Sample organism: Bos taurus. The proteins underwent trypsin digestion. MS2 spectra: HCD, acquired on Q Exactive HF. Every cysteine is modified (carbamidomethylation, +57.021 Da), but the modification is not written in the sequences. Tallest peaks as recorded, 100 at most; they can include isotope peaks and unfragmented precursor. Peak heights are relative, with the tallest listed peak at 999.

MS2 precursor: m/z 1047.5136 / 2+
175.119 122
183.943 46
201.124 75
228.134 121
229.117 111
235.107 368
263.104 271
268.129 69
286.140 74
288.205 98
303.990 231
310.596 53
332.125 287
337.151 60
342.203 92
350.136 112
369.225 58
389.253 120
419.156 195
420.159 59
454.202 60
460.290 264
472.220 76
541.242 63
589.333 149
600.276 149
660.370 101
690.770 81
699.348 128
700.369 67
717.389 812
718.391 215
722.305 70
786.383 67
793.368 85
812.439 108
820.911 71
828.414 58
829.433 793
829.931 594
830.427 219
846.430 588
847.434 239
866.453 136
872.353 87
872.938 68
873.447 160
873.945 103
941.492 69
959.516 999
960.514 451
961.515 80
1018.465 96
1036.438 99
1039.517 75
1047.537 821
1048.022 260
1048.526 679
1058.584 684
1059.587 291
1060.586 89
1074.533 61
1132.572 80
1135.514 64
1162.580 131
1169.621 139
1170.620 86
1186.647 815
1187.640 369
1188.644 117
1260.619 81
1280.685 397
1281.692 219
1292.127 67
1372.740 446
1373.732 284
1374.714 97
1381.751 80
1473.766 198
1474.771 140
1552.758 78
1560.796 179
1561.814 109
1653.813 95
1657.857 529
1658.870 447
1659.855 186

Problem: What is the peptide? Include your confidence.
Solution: DFSSPSTWQVLEGAEATLR
Chance of being right: 99%
Lower-ranked matches: none close

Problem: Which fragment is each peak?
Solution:
175.119,y1+
228.134,internal-QV
235.107,a2+
263.104,b2+
268.129,internal-PST-H2O
286.140,internal-PST
288.205,y2+
332.125,b3-H2O+
342.203,internal-VLE
350.136,b3+
389.253,y3+
419.156,b4-H2O+
420.159,b4-H2O+ iso1
460.290,y4+
472.220,internal-PSTW
589.333,y5+
600.276,internal-PSTWQ
660.370,y6+
699.348,internal-PSTWQV
700.369,y7-NH3+
717.389,y7+
718.391,y7+ iso1
722.305,b7+
820.911,y15-NH3++
828.414,y8-H2O+
829.433,y15++
829.931,y15++ iso1
830.427,y15++ iso2
846.430,y8+
847.434,y8+ iso1
872.938,y16++
941.492,y9-H2O+
959.516,y9+
960.514,y9+ iso1
961.515,y9+ iso2
1036.438,b9+
1058.584,y10+
1059.587,y10+ iso1
1060.586,y10+ iso2
1135.514,b10+
1169.621,y11-NH3+
1170.620,y11-NH3+ iso1
1186.647,y11+
1187.640,y11+ iso1
1188.644,y11+ iso2
1372.740,y12+
1373.732,y12+ iso1
1473.766,y13+
1474.771,y13+ iso1
1560.796,y14+
1657.857,y15+
1658.870,y15+ iso1

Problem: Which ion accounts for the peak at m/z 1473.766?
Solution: For m/z 1473.766, the assignment is y13+: the last 13 residues (TWQVLEGAEATLR), charge 1+.